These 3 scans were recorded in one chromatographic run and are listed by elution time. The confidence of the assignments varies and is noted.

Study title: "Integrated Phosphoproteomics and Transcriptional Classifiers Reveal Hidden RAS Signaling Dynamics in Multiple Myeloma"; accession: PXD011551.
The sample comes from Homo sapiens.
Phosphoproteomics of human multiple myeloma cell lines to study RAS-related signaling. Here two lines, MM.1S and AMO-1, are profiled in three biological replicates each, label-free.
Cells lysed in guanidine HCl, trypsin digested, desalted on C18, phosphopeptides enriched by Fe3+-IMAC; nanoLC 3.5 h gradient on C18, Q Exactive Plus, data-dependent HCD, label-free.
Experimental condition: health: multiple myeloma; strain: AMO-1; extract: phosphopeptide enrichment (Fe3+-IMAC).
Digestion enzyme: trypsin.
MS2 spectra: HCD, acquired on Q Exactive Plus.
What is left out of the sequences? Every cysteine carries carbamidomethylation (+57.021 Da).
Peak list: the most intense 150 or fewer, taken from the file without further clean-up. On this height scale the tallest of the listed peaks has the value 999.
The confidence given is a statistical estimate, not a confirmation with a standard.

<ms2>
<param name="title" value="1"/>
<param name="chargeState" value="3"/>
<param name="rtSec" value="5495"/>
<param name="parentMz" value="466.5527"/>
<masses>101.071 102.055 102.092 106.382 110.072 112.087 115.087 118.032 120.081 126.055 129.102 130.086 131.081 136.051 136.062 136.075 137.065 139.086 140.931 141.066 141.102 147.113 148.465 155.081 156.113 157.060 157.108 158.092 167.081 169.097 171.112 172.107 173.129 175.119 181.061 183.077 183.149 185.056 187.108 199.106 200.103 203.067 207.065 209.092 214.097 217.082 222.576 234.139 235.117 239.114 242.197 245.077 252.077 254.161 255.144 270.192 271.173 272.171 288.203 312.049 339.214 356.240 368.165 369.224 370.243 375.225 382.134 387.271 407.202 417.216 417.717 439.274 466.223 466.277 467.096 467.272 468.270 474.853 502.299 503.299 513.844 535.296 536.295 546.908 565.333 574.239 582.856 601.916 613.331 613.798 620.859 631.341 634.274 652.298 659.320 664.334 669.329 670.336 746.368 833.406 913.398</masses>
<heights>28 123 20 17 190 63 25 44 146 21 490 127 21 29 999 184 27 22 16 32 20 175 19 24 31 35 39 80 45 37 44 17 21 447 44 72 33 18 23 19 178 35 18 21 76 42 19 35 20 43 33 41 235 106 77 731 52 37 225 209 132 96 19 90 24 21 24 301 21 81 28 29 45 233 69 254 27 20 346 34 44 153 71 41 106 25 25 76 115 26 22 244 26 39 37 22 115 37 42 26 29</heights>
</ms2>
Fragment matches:
175.119  y1
288.203  y2
387.271  y3
502.299  y4
631.341  y5
746.368  y6
833.406  y7
270.192  b2
157.108  y1-H2O
158.092  y1-NH3
370.243  y3-NH3
613.331  y5-H2O
339.214  b3-H3PO4
234.139  b4-H3PO4^2
634.274  b5-H2O
669.329  b6-H3PO4
913.398  b8-H3PO4
242.197  a2
101.071  immonium Q
102.055  immonium E
112.087  immonium R-NH3
503.299  y4 isotope
670.336  b6-H3PO4 isotope
Candidates: {"RLS(ph)QSDEDVIR": "95%"}

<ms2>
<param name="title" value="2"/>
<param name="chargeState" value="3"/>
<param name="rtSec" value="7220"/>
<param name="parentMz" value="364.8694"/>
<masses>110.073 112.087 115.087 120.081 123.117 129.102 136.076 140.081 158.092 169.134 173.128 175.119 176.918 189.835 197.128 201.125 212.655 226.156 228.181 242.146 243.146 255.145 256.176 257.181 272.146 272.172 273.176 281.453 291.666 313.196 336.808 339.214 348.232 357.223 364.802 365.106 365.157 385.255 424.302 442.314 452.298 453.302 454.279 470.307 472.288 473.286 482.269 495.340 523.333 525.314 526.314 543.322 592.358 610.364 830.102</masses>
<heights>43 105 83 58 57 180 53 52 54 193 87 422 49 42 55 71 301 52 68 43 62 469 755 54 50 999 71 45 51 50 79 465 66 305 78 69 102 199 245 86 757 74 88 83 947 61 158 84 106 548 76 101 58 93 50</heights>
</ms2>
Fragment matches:
175.119  y1
272.172  y2
385.255  y3
472.288  y4
543.322  y5
256.176  b2
158.092  y1-NH3
255.145  y2-NH3
454.279  y4-H2O
525.314  y5-H2O
339.214  b3-H3PO4
452.298  b4-H3PO4
523.333  b5-H3PO4
610.364  b6-H3PO4
228.181  a2
173.128  internal-SL-CO
201.125  internal-SL
112.087  immonium R-NH3
257.181  b2 isotope
273.176  y2 isotope
453.302  b4-H3PO4 isotope
526.314  y5-H2O isotope
Candidates: {"RVT(ph)IASLPR": "60%", "RVTIAS(ph)LPR": "35%"}
The peaks do not settle the modification site.

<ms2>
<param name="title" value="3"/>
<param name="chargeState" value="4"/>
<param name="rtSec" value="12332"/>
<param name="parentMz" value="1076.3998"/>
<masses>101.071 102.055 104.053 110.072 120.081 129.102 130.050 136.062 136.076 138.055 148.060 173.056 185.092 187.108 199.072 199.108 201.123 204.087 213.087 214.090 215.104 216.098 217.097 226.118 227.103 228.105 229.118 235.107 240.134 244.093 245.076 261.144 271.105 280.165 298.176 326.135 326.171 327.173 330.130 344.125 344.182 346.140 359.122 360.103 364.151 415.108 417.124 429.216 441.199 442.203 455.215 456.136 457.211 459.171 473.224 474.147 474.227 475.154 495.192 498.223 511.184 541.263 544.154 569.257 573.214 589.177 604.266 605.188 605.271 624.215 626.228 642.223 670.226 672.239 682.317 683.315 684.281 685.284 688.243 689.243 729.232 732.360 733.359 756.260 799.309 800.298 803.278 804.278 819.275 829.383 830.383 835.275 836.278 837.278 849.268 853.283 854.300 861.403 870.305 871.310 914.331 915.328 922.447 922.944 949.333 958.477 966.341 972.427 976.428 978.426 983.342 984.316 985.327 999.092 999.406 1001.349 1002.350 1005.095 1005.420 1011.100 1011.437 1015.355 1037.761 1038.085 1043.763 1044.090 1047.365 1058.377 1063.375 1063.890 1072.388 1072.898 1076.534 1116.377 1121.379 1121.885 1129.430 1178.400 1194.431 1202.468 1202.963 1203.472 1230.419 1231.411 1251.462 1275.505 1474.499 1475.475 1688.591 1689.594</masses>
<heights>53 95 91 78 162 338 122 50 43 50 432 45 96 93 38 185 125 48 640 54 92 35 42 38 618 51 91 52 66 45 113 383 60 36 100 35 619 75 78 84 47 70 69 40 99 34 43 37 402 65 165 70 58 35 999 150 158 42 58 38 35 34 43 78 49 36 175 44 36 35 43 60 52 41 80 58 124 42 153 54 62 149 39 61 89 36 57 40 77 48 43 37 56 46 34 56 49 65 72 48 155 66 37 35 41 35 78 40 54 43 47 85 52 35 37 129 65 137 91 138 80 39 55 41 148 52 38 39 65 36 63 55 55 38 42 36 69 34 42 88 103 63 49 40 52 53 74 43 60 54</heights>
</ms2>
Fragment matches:
148.060  y1
261.144  y2
473.224  y4
604.266  y5
732.360  y6
861.403  y7
976.428  y8
1251.462  y22^2
235.107  b2
364.151  b3
495.192  b4
642.223  b5
756.260  b6
870.305  b7
1001.349  b8
1058.377  b9
1230.419  b11
1474.499  b13
1688.591  b15
130.050  y1-H2O
455.215  y4-H2O
1275.505  y11-H3PO4
1194.431  y21-NH3^2
1202.468  y22-H3PO4^2
217.097  b2-H2O
346.140  b3-H2O
624.215  b5-H2O
853.283  b7-NH3
983.342  b8-H2O
984.316  b8-NH3
244.093  internal-DGA
326.171  internal-DLP
330.130  internal-DVD
344.125  internal-MPD
359.122  internal-GGDE
360.103  internal-DED
417.124  internal-GDED
441.199  internal-PEVD
457.211  internal-MPDL
459.171  internal-DEDV
498.223  internal-PEVDG
569.257  internal-PEVDGA
101.071  immonium Q
102.055  immonium E
104.053  immonium M
120.081  immonium F
327.173  internal-DLP isotope
442.203  internal-PEVD isotope
474.227  y4 isotope
605.271  y5 isotope
733.359  y6 isotope
871.310  b7 isotope
985.327  b8-NH3 isotope
1002.350  b8 isotope
1202.963  y22-H3PO4^2 isotope
1203.472  y22-H3PO4^2 2nd isotope
1689.594  b15 isotope
Candidates: {"FSEMM(ox)NNMGGDEDVDLPEVDGADDDSQDS(ph)DDEKMPDLE": "80%", "FSEMM(ox)NNMGGDEDVDLPEVDGADDDS(ph)QDSDDEKMPDLE": "10%"}
The peaks do not settle the modification site.